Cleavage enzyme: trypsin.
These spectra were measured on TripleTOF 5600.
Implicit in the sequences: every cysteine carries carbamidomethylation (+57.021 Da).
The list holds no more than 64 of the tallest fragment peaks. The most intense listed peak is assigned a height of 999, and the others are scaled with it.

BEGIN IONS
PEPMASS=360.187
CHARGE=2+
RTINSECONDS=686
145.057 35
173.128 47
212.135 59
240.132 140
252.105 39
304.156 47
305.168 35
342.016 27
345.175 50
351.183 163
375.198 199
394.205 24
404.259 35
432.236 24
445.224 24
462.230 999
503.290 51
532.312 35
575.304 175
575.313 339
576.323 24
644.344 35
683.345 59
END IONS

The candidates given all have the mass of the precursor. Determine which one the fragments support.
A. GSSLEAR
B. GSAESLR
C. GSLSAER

C.

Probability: 99%
Peak annotations: y2 304.156, y3 375.198, y4 462.230, y5 575.313, b4 345.175, b3-H2O 240.132, p-H2O++ 351.183